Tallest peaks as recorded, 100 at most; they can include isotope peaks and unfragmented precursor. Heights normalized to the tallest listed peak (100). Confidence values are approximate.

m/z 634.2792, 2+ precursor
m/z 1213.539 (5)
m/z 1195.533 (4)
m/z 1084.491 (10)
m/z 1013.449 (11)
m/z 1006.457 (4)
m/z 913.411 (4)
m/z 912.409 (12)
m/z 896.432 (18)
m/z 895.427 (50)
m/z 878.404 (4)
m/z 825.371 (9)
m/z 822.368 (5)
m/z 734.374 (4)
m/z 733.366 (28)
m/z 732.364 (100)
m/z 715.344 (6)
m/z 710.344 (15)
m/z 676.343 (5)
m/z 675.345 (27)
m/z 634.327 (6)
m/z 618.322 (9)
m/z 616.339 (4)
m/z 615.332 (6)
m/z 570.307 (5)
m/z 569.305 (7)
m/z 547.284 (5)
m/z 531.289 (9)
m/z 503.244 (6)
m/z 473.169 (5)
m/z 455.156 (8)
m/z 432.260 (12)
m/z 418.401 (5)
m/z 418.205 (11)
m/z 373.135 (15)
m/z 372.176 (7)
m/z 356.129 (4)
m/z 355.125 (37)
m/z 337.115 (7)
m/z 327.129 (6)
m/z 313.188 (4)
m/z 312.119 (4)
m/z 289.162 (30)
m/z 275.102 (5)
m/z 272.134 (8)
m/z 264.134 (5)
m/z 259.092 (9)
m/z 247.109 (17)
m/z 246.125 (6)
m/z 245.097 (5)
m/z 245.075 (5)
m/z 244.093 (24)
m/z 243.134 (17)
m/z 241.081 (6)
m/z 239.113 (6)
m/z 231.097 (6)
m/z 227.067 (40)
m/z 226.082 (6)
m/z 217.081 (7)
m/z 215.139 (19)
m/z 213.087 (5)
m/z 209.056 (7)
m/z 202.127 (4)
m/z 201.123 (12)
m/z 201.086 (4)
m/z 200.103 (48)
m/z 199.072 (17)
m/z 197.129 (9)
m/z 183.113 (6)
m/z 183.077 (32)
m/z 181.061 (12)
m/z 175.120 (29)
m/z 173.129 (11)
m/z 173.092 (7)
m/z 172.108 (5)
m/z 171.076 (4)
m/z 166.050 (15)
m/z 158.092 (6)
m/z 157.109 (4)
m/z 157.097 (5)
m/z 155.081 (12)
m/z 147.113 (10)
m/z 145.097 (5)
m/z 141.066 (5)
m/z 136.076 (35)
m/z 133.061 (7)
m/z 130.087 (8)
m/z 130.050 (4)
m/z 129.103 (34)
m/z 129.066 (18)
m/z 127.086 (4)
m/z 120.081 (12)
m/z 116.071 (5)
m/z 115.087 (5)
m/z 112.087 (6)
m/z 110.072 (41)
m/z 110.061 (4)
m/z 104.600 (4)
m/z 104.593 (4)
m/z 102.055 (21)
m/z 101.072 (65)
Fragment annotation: 175.120: y1 +R | 289.162: y2 +N | 418.205: y3 +E | 531.289: y4 +L | 618.322: y5 +S | 675.345: y6 +G | 732.364: y7 +G | 895.427: y8 +Y | 245.075: b2 +ED | 373.135: b3 +Q | 157.109: y1-H2O | 158.092: y1-NH3 | 272.134: y2-NH3 | 715.344: y7-NH3 | 878.404: y8-NH3 | 1006.457: y9-NH3 | 503.244: y9-H2O^2 | 227.067: b2-H2O | 355.125: b3-H2O | 102.055: a1 | 217.081: a2 | 101.072: immonium Q | 112.087: immonium R-NH3 | 136.076: immonium Y | 356.129: b3-H2O iso1 | 676.343: y6 iso1 | 733.366: y7 iso1 | 734.374: y7 iso2 | 896.432: y8 iso1
Interpretation: EDQYGGSLENR
Posterior probability: 99%
Modifications: none
Elemental formula: C51H78N16O22
Monoisotopic mass: 1266.5477 Da
Matched intensity: 47%
Cleavages seen: 9 of 10
Organism: Bordetella bronchiseptica
Neutral mass: 1266.544 Da

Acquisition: Species sampled: Bordetella bronchiseptica. The sample: material: cells; medium: Stainer-Scholte medium. Digested with trypsin. The mass spectrometer was Q Exactive.